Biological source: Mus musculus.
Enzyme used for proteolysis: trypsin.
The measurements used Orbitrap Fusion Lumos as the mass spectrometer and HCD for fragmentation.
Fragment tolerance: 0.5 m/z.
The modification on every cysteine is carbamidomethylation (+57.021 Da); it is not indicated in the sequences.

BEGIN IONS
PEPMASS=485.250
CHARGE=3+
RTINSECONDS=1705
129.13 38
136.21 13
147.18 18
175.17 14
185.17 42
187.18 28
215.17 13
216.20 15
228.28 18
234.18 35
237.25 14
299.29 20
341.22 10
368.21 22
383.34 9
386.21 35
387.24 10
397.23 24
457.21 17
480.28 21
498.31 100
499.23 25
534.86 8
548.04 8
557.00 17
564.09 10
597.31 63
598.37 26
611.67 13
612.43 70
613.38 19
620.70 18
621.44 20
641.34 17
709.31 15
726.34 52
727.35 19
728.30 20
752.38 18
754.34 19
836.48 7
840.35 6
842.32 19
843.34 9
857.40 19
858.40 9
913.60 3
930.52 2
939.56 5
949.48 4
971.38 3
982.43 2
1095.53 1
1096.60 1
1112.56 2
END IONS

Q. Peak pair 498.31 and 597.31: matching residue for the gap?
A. Observed 99.00, residue mass 99.07, matched to valine (V).

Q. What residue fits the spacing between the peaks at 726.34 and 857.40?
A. The distance between the peaks is 131.06, which fits the residue mass of methionine (M), 131.04.

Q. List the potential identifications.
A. KAVSPENMVTYSK (0.99)

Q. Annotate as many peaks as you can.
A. 129.13 [y_1-H2O] | 136.21 [imm. Y] | 147.18 [y_1] | 216.20 [y_2-H2O] | 234.18 [y_2] | 299.29 [b_3 or y_5^2] | 368.21 [b_4-H2O] | 386.21 [b_4] | 387.24 [b_4 isotope] | 397.23 [y_3] | 480.28 [y_4-H2O] | 498.31 [y_4] | 499.23 [y_4 isotope] | 534.86 [y_9^2] | 597.31 [y_5] | 598.37 [y_5 isotope] | 612.43 [b_6] | 613.38 [b_6 isotope] | 709.31 [b_7-NH3] | 726.34 [b_7] | 727.35 [b_7 isotope] | 728.30 [y_6] | 840.35 [b_8-NH3] | 842.32 [y_7] | 843.34 [y_7 isotope] | 857.40 [b_8] | 858.40 [b_8 isotope] | 939.56 [b_9-NH3] | 971.38 [y_8]

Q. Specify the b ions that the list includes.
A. b4, b6, b7 and b8.

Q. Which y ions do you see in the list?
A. y1, y2, y3, y4, y5, y6, y7, y8 and y9.